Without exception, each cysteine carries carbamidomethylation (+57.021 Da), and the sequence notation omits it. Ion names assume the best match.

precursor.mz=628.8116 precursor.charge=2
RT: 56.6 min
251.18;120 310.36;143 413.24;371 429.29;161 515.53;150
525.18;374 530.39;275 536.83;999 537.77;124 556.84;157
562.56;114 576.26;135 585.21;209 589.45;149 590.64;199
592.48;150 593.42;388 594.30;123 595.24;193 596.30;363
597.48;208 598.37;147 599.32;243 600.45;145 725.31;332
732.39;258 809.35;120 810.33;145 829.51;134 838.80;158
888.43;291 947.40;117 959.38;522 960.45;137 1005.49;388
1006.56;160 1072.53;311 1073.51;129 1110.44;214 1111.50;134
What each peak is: 525.18 (y4) | 596.30 (y5) | 725.31 (y6) | 888.43 (y7) | 959.38 (y8) | 1072.53 (y9) | 536.83 (y9++) | 593.42 (y10++) | 732.39 (b7) | 947.40 (b9) | 1110.44 (b10) | 960.45 (y8 isotope) | 1073.51 (y9 isotope) | 1111.50 (b10 isotope)
Best candidate: ALLAM(+31.99)EASQYK
P(correct): 90%
Elemental formula: C54H89N13O19S
Monoisotopic mass: 1255.6118 Da
Error: -2.5 ppm
Explained intensity: 50%
Order not fixed by the main ion series: S8-Q9

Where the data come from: The sample is from Arabidopsis thaliana. Recorded for this sample: strain: Col-0; material: whole seedlings; genotype: overexpression of GFP-MRF7; treatment: GFP-Trap pull-down; time: 2 weeks; medium: half-strength MS agar; extract: GFP-Trap co-immunoprecipitate, in-gel trypsin digest. Cleaved with trypsin. The peptide ions were fragmented by CID; the mass spectrometer was LTQ Orbitrap Velos. Low-resolution MS/MS; allow 0.5 m/z on fragment masses.